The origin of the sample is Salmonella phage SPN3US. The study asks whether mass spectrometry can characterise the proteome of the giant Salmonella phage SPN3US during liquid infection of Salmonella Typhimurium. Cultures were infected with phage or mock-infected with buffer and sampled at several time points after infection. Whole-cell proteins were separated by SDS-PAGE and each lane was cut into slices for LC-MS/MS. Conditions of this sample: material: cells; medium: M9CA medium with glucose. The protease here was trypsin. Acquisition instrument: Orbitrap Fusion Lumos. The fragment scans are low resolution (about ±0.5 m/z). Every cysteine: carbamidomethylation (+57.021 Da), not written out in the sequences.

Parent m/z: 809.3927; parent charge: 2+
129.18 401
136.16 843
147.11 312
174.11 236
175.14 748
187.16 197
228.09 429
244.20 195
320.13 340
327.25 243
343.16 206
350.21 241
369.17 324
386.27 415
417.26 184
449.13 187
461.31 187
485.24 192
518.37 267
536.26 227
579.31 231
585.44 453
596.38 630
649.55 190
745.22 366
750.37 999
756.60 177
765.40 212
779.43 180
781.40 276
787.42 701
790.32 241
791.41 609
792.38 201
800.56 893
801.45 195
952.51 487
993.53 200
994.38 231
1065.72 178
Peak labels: 800.56 -> prec-H2O++, 175.14 -> y1, 596.38 -> y5, 952.51 -> y8-NH3, 585.44 -> y10++, 386.27 -> y3, 320.13 -> b2, 369.17 -> y3-NH3, 579.31 -> y5-NH3, 536.26 -> b4, 485.24 -> y8++, 449.13 -> b3
Putative peptide: TW[Dioxidation]ESLGCRPLPNR (0.90)
Chemical formula: C68H108N22O22S | Precursor error: -1.3 ppm | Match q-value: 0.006 | Protein match: dihydrofolate reductase (SPN3US_0058, G5DEF1) | Protein positions: 39-51 | Organism: Salmonella phage | Measured neutral mass: 1616.771 Da